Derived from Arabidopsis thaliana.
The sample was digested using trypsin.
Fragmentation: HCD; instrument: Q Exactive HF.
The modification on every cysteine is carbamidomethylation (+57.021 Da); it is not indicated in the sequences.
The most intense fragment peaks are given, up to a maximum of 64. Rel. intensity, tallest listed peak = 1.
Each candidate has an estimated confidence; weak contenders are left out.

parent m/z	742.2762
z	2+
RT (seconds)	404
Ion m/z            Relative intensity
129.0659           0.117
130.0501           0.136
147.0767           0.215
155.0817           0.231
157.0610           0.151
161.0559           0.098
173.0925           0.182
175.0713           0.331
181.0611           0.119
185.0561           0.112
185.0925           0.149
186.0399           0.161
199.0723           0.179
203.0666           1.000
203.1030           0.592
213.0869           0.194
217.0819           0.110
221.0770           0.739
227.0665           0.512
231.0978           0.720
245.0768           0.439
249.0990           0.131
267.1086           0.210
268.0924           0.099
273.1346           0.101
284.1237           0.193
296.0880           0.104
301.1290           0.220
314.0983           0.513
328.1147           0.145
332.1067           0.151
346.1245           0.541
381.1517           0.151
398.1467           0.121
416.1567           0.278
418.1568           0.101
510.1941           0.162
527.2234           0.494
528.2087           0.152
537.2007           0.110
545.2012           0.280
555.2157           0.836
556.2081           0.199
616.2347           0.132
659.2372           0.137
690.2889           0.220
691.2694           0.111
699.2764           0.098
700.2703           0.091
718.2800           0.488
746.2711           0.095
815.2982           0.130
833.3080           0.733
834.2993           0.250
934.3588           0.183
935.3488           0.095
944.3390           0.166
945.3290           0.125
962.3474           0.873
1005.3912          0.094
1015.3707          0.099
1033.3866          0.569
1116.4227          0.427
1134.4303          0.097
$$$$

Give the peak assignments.
221.08 -> y2+, 175.07 -> b2+, 418.16 -> b4+, 555.22 -> b5+, 718.28 -> b6+, 833.31 -> b7+, 962.35 -> b8+, 1033.39 -> b9+, 1134.43 -> b10+, 203.07 -> y2-H2O+, 332.11 -> y3-H2O+, 157.06 -> b2-H2O+, 537.20 -> b5-H2O+, 700.27 -> b6-H2O+, 815.30 -> b7-H2O+, 944.34 -> b8-H2O+, 945.33 -> b8-NH3+, 1015.37 -> b9-H2O+, 1116.42 -> b10-H2O+, 147.08 -> a2+, 527.22 -> a5+, 690.29 -> a6+, 934.36 -> a8+, 1005.39 -> a9+, 155.08 -> internal-AT-H2O, 173.09 -> internal-AT, 203.10 -> internal-TE-CO, 213.09 -> internal-TE-H2O, 217.08 -> internal-DE-CO, 227.07 -> internal-DE-H2O, 231.10 -> internal-TE, 245.08 -> internal-DE, 249.10 -> internal-EH-H2O, 267.11 -> internal-EH, 273.13 -> internal-HY-CO, 301.13 -> internal-HY, 328.11 -> internal-TED-H2O, 346.12 -> internal-TED, 381.15 -> internal-NEH, 416.16 -> internal-HYD, 545.20 -> internal-EHYD

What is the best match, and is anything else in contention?
1) SSNEHYDEATEDS [near certain]

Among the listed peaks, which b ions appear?
b2, b4, b5, b6, b7, b8, b9 and b10.

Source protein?
Inactive poly [ADP-ribose] polymerase RCD1 (RCD1, Q8RY59), residues 230 to 242 (other genes whose proteins hold it: 4).

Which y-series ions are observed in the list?
y2.

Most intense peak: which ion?
The peak at m/z 203.0666 is the ion y2-H2O+, which here means the last 2 residues (DS), charge 1+ after loss of water.